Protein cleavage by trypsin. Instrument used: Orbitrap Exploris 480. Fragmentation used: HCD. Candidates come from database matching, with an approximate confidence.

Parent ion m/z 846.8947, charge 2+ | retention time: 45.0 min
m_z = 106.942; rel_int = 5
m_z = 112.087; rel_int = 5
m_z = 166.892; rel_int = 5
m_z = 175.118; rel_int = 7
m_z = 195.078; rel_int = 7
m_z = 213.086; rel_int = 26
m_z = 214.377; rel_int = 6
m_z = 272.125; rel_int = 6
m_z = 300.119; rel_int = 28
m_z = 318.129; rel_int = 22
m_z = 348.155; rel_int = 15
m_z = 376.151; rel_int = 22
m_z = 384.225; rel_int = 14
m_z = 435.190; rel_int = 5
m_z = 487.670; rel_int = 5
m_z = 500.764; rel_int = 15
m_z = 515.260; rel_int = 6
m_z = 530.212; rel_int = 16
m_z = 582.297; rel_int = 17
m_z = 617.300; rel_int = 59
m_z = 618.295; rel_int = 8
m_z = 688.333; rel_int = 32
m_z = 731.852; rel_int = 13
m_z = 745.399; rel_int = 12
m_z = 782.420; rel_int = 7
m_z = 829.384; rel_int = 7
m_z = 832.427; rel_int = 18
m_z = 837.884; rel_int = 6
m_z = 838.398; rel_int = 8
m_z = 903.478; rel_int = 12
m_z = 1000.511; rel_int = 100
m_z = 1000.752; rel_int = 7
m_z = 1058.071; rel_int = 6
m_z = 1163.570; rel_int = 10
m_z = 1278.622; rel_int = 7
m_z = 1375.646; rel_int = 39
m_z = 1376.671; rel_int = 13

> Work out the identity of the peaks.
y1 = 175.118, y6 = 617.300, y7 = 745.399, y8 = 832.427, y9 = 903.478, y10 = 1000.511, y10++ = 500.764, y11 = 1163.570, y11++ = 582.297, y12 = 1278.622, y13 = 1375.646, y13++ = 688.333, y14++ = 731.852, b3 = 318.129, b5 = 530.212, b2-H2O = 213.086, b3-H2O = 300.119, precursor-H2O++ = 837.884, precursor-NH3++ = 838.398, int. PSS = 272.125, int. PDY = 376.151, int. PASK = 384.225, immonium R-NH3 = 112.087

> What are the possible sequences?
(ac)-STSPDYPASKPSSGNR, 0.99